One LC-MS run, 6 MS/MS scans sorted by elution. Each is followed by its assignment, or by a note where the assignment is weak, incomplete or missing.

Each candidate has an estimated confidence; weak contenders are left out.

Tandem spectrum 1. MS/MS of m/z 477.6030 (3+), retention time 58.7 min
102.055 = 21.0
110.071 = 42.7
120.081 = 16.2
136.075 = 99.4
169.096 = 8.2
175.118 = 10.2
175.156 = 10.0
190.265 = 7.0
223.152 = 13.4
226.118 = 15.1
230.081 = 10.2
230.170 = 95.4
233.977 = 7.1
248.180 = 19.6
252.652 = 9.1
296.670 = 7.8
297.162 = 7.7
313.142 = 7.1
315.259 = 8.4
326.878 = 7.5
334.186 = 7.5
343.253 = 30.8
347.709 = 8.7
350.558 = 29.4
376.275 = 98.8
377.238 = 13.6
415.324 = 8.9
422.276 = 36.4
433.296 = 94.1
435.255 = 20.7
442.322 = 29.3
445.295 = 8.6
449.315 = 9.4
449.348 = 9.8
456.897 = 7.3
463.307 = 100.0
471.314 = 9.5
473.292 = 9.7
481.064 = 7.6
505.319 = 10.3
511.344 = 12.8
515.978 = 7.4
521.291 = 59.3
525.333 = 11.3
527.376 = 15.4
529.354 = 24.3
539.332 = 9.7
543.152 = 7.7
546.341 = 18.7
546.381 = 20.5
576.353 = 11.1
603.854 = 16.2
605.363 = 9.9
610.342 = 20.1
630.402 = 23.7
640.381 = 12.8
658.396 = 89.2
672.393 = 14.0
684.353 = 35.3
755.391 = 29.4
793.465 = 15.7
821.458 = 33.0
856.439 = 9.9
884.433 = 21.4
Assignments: 376.275: y1, 463.307: y2, 610.342: y3, 343.253: b1, 442.322: b2, 529.354: b3, 658.396: b4, 821.458: b5, 445.295: y2-18, 223.152: y2-18^2+, 546.341: y3-64, 296.670: y3-18^2+, 297.162: y3-17^2+, 755.391: y4-18, 884.433: y5-18, 511.344: b3-18, 640.381: b4-18, 315.259: a1, 630.402: a4, 793.465: a5, 102.055: immonium E, 136.075: immonium Y, 230.170: tag ion
Best candidate: [+229.1629]-LVSEYM[+15.9949]SK[+229.1629] (confidence 0.99)
Calculated monoisotopic mass: 1429.7892 Da
Matched intensity: 55%
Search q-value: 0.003

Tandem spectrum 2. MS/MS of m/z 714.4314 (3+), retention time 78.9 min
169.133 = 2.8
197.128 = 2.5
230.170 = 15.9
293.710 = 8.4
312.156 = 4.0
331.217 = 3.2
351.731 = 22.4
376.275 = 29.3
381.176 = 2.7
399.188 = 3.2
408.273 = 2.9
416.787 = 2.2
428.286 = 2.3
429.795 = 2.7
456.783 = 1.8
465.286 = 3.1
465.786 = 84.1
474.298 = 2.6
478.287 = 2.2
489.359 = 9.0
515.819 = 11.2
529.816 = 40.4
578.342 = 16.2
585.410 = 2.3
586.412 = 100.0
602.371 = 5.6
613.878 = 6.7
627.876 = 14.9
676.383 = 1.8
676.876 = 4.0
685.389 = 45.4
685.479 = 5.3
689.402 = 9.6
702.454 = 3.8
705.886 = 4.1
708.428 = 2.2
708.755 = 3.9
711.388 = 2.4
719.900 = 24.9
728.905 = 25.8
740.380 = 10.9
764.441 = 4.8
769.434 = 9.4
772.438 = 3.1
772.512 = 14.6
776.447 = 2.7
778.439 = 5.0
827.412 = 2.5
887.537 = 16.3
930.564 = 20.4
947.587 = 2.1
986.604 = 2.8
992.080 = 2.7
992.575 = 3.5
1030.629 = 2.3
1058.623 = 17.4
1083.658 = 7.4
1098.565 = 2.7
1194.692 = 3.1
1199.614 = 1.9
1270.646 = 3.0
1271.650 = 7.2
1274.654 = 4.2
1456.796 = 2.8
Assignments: 376.275: y1, 489.359: y2, 586.412: y3, 293.710: y3^2+, 685.479: y4, 772.512: y5, 887.537: y6, 986.604: y7, 1083.658: y8, 702.454: b2, 351.731: b2^2+, 408.273: b3^2+, 930.564: b4, 465.786: b4^2+, 1058.623: b5, 529.816: b5^2+, 578.342: b6^2+, 627.876: b7^2+, 685.389: b8^2+, 1456.796: b9, 728.905: b9^2+, 778.439: b10^2+, 1194.692: y9-17, 456.783: b4-18^2+, 676.383: b8-18^2+, 676.876: b8-17^2+, 719.900: b9-18^2+, 769.434: b10-18^2+, 1030.629: a5, 708.428: parent-18^3+, 708.755: parent-17^3+, 169.133: internal-PV-28, 197.128: internal-PV, 312.156: internal-PVD, 399.188: internal-PVDS, 230.170: tag ion
Best candidate: [+229.1629]-K[+229.1629]DLDQPVDSVPLK[+229.1629] (confidence 0.99)
Calculated monoisotopic mass: 2140.2712 Da
Matched intensity: 83%
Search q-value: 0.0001
Further peaks fit a co-eluting peptide: [+229.1629]-TFFDSPEK[+229.1629]/2 at m/z 714.89, with 478.287: b2, 602.371: y3, 689.402: y4, 740.380: b4, 827.412: b5, 1098.565: y7

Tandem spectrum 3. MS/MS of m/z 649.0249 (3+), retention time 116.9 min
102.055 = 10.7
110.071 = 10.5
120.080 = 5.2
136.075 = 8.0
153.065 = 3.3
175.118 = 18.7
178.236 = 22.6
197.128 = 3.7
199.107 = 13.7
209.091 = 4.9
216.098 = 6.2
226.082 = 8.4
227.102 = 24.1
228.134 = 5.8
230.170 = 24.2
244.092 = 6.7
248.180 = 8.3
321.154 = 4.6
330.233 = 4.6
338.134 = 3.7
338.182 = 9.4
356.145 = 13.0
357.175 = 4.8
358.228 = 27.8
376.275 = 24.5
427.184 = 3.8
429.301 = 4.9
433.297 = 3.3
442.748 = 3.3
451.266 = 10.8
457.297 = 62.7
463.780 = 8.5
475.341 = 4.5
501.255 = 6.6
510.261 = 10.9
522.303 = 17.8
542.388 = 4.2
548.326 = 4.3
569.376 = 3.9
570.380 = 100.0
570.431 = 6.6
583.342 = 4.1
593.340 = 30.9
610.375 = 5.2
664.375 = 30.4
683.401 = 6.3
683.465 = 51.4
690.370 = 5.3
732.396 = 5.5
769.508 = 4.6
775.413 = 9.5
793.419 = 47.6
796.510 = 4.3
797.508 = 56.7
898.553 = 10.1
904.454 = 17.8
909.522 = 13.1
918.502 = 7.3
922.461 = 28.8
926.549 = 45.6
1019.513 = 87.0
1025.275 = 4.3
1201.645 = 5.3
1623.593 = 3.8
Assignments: 175.118: y1, 338.182: y2, 451.266: y3, 522.303: y4, 593.340: y5, 664.375: y6, 793.419: y7, 922.461: y8, 1019.513: y9, 510.261: y9^2+, 358.228: b1, 457.297: b2, 570.380: b3, 683.465: b4, 797.508: b5, 926.549: b6, 321.154: y2-17, 775.413: y7-18, 904.454: y8-18, 501.255: y9-18^2+, 909.522: b6-17, 330.233: a1, 429.301: a2, 542.388: a3, 769.508: a5, 898.553: a6, 199.107: internal-EP-28, 209.091: internal-EP-18, 216.098: internal-NE-28, 226.082: internal-NE-18, 227.102: internal-EP, 228.134: internal-LN, 244.092: internal-NE, 338.134: internal-EPE-18, 356.145: internal-EPE, 357.175: internal-LNE, 427.184: internal-PEEA, 102.055: immonium E, 136.075: immonium Y, 230.170: tag ion
Best candidate: [+229.1629]-QVLLNEPEEAAALYR (confidence 0.99)
Calculated monoisotopic mass: 1944.0519 Da
Matched intensity: 84%
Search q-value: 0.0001

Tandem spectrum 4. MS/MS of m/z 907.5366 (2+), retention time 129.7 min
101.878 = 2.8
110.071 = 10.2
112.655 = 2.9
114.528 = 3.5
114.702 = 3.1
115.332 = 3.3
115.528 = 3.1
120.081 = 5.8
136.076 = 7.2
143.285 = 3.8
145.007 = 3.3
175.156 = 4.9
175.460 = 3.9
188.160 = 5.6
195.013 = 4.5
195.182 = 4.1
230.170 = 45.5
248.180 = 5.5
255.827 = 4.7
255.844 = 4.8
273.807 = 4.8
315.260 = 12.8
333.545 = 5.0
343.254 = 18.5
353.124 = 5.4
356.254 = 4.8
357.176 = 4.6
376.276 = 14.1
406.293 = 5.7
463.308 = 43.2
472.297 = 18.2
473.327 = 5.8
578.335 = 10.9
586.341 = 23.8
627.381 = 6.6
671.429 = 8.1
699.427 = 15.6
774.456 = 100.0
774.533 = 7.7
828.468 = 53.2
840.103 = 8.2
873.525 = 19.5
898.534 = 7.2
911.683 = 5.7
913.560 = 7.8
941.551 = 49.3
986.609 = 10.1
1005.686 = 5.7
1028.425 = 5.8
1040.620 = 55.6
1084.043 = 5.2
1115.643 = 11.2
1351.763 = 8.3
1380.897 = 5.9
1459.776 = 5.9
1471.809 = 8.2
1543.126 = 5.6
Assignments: 376.276: y1, 463.308: y2, 578.335: y3, 774.456: y5, 873.525: y6, 986.609: y7, 1115.643: y8, 1471.809: y11, 343.254: b1, 472.297: b2, 586.341: b3, 699.427: b4, 828.468: b5, 941.551: b6, 1040.620: b7, 1351.763: b10, 315.260: a1, 671.429: a4, 913.560: a6, 898.534: parent-18^2+, 357.176: internal-ENL, 230.170: tag ion
Best candidate: [+229.1629]-IENLELVPVDSK[+229.1629] (confidence 0.99)
Calculated monoisotopic mass: 1813.0603 Da
Matched intensity: 75%
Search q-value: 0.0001

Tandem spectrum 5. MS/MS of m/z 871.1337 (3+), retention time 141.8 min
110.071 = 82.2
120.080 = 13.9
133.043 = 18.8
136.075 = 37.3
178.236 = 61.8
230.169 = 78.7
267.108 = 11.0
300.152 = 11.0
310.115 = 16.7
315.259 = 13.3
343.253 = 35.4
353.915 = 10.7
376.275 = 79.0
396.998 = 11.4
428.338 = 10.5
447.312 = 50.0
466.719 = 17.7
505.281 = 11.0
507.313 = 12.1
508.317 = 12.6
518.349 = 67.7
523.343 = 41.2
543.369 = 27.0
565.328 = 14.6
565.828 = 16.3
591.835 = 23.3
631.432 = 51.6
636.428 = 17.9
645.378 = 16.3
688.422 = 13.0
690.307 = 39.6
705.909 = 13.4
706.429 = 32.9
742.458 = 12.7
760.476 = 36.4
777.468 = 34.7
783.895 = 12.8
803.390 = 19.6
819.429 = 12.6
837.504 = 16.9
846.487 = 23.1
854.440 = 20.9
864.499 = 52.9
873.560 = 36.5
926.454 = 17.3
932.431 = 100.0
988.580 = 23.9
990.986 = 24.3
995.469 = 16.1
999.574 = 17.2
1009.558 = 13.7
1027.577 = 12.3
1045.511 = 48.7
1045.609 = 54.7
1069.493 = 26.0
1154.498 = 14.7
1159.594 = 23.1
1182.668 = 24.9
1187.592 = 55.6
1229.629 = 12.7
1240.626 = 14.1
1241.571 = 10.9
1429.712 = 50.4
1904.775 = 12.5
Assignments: 376.275: y1, 447.312: y2, 518.349: y3, 631.432: y4, 760.476: y5, 873.560: y6, 988.580: y7, 1045.609: y8, 1182.668: y9, 591.835: y9^2+, 343.253: b1, 543.369: b3, 706.429: b4, 777.468: b5, 864.499: b6, 1187.592: b8, 1429.712: b10, 783.895: b11^2+, 926.454: b14^2+, 990.986: b15^2+, 742.458: y5-18, 688.422: b4-18, 846.487: b6-18, 1009.558: b7-18, 803.390: b12-18^2+, 315.259: a1, 428.338: a2, 1159.594: a8, 267.108: internal-EH, 310.115: internal-HGD, 110.071: immonium H, 133.043: immonium C(cam), 136.075: immonium Y, 230.169: tag ion
Best candidate: [+229.1629]-LLSYASYC[+57.0215]IEHGDLELAAK[+229.1629] (confidence 0.99)
Calculated monoisotopic mass: 2610.3769 Da
Matched intensity: 64%
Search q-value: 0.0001

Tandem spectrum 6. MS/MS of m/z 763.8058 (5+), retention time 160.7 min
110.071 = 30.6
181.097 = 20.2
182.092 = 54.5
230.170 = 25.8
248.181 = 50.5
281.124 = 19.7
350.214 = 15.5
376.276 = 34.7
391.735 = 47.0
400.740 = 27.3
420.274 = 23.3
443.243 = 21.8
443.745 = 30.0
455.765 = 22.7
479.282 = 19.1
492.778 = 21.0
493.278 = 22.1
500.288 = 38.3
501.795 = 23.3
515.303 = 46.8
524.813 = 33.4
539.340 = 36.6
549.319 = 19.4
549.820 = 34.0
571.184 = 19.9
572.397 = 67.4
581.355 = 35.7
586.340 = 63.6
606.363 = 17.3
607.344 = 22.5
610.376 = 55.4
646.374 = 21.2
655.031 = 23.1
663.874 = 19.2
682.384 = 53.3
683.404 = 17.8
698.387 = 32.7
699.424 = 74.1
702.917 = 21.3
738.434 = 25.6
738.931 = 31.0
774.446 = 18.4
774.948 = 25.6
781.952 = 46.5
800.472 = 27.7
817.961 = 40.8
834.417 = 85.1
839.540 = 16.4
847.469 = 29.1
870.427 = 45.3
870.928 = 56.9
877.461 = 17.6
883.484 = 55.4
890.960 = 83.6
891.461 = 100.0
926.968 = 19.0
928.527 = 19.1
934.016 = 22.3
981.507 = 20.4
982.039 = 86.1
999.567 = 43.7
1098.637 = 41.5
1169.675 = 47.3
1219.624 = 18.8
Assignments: 515.303: b3, 586.340: b4, 699.424: b5, 800.472: b6, 928.527: b7, 999.567: b8, 1098.637: b9, 1169.675: b10, 110.071: immonium H, 230.170: tag ion
Best candidate: [+229.1629]-VADALTQAVAHM[+15.9949]DDLPTAM[+15.9949]SALSDLHAYK[+229.1629]LR (confidence 0.70); else [+229.1629]-VADALTQAVAHMDDLPTAM[+15.9949]SALSDLH[+15.9949]AYK[+229.1629]LR (confidence 0.15)

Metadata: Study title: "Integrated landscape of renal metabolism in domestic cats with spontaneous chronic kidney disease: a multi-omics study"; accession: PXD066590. The sample was taken from Felis catus. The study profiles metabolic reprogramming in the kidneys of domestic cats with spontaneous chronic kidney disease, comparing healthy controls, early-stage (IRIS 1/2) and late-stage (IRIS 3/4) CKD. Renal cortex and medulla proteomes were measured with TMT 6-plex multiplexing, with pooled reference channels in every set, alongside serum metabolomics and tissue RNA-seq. Proteolysis was carried out with trypsin. Instrument used: Orbitrap Fusion Lumos.